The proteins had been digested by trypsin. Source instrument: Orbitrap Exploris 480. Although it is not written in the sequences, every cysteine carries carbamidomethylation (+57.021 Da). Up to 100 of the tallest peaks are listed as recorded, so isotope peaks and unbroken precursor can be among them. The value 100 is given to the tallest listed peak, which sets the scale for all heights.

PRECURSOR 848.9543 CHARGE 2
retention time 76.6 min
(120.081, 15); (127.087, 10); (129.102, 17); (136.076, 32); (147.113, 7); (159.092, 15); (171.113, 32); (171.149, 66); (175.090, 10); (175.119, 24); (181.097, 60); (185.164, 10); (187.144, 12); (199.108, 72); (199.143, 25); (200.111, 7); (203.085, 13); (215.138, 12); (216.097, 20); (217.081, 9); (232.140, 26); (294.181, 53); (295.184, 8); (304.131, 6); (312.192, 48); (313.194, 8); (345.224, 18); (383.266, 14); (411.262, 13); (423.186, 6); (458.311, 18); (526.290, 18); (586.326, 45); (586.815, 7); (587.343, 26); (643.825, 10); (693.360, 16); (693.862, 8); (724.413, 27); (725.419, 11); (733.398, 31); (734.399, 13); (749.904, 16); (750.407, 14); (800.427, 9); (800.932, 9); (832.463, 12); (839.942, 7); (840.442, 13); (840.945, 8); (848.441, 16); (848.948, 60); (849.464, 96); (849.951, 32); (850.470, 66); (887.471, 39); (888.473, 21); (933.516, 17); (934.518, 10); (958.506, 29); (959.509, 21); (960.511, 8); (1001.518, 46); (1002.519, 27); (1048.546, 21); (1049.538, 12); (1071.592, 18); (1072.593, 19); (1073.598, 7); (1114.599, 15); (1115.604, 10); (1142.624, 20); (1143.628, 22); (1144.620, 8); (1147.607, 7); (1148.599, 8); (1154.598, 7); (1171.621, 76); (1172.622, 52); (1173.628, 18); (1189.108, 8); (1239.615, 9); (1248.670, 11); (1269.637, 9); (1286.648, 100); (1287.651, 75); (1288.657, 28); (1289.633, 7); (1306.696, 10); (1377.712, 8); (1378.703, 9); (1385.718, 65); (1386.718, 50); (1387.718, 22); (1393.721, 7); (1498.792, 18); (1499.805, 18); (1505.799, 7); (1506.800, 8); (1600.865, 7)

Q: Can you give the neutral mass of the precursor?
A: (m/z − 1.00728) × 2 = 1695.894 Da.

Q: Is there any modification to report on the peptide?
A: Negative.

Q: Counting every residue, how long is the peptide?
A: The peptide is 15 residues long.

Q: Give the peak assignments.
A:
175.119	y1
232.140	y2
345.224	y3
458.311	y4
587.343	y5
724.413	y6
887.471	y7
1001.518	y8
1114.599	y9
1171.621	y10
1286.648	y11
643.825	y11^2
1385.718	y12
693.360	y12^2
1498.792	y13
749.904	y13^2
800.427	y14^2
199.108	b2
312.192	b3
411.262	b4
526.290	b5
1239.615	b11
733.398	b13^2
1154.598	y10-NH3
1269.637	y11-NH3
181.097	b2-H2O
294.181	b3-H2O
171.113	a2
383.266	a4
839.942	p-H2O^2
840.442	p-NH3^2
187.144	TI-CO internal
215.138	TI internal
136.076	Imm-Y
200.111	b2+i
295.184	b3-H2O+i
313.194	b3+i
693.862	y12^2+i
725.419	y6+i
750.407	y13^2+i
800.932	y14^2+i
840.945	p-NH3^2+i
888.473	y7+i
1002.519	y8+i
1115.604	y9+i
1172.622	y10+i
1173.628	y10+2i
1287.651	y11+i
1288.657	y11+2i
1386.718	y12+i
1387.718	y12+2i
1499.805	y13+i

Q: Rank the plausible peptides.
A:
  PTIVDGLNYHEILGR: secure